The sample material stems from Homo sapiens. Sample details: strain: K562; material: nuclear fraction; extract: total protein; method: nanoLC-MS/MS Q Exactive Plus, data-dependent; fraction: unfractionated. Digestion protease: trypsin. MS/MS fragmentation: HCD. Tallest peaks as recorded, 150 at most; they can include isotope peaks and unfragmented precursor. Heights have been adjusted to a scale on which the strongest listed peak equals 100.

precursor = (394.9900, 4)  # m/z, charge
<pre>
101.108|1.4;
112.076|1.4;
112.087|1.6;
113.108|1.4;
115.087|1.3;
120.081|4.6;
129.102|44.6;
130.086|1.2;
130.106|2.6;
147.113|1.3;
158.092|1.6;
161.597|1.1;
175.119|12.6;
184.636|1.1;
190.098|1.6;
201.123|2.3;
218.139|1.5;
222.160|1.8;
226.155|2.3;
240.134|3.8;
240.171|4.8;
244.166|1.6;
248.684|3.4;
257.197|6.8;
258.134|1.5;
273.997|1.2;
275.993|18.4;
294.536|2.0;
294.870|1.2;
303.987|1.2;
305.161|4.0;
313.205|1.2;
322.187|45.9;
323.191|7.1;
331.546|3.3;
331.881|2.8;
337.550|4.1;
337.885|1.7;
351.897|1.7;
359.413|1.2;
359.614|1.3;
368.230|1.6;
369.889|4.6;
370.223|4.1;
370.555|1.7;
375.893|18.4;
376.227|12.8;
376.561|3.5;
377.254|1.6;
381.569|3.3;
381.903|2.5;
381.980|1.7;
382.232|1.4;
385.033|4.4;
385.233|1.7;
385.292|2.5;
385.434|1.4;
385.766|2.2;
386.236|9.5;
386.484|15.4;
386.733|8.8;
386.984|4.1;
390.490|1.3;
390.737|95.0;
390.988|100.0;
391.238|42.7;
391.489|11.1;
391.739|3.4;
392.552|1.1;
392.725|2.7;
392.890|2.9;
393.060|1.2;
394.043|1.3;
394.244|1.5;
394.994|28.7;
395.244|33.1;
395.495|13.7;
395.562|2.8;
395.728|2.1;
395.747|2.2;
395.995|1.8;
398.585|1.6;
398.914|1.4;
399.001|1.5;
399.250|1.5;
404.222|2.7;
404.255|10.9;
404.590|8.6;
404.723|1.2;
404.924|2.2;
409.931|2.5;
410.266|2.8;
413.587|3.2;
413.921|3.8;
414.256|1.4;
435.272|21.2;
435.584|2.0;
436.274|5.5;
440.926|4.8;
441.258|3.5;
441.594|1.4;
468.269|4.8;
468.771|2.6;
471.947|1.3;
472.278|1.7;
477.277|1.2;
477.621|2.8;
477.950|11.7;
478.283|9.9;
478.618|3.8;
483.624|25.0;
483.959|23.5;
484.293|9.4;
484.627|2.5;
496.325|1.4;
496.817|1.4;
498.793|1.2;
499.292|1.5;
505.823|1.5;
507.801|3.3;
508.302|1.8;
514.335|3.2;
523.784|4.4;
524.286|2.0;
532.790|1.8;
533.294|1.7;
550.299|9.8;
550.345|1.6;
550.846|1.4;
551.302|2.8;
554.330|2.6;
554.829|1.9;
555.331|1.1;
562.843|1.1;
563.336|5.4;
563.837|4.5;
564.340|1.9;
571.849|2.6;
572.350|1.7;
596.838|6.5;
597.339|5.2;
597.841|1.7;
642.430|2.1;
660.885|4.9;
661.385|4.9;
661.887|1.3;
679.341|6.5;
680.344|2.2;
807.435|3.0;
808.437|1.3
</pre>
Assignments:
y1 +R	175.119
y2 +F	322.187
y2(2+)	161.597
y3 +I	435.272
y3(2+)	218.139
y4 +D	550.299
y5 +E	679.341
y6 +K	807.435
y6(2+)	404.222
y7(2+) +K	468.269
y8(2+) +E	532.790
y9(2+) +K	596.838
y10(2+) +K	660.885
y10(3+)	440.926
y11(3+) +K	483.624
b2 +KK	257.197
b2(2+)	129.102
b3 +K	385.292
b5 +KE	642.430
b6(2+) +K	385.766
b8(2+) +KE	514.335
b9(2+) +D	571.849
b9(3+)	381.569
y1-17	158.092
y2-17	305.161
y8-18(2+)	523.784
b2-17	240.171
b3-17(2+)	184.636
b4-17(2+)	248.684
b5-17(2+)	313.205
b6-17(2+)	377.254
b8-17(2+)	505.823
b9-18(2+)	562.843
b9-17(2+)	563.336
a1	101.108
precursor-18(4+)	390.490
precursor-17(4+)	390.737
precursor(4+)	394.994
imm. R-17	112.087
imm. F	120.081
y2 isotope	323.191
b9(3+) isotope	381.903
precursor-17(4+) isotope	390.988
precursor-17(4+) 2nd isotope	391.238
precursor-17(4+) 3rd isotope	391.489
precursor(4+) isotope	395.244
precursor(4+) 2nd isotope	395.495
precursor(4+) 3rd isotope	395.747
y6(2+) isotope	404.723
y3 isotope	436.274
y10(3+) isotope	441.258
y10(3+) 2nd isotope	441.594
y7(2+) isotope	468.771
y11(3+) isotope	483.959
y11(3+) 2nd isotope	484.293
y11(3+) 3rd isotope	484.627
y8-18(2+) isotope	524.286
y8(2+) isotope	533.294
y4 isotope	551.302
b9-17(2+) isotope	563.837
b9-17(2+) 2nd isotope	564.340
b9(2+) isotope	572.350
y9(2+) isotope	597.339
y9(2+) 2nd isotope	597.841
y10(2+) isotope	661.385
y10(2+) 2nd isotope	661.887
y5 isotope	680.344
y6 isotope	808.437
Candidate peptides:
1. KKKKEKKEDIFR, probability 0.90
Formula: C71H125N21O19
Precursor error: -9.6 ppm
Bonds covered: 11 of 11
Source protein: RNA-binding protein 25 (RBM25, P49756)
Precursor neutral mass: 1575.931 Da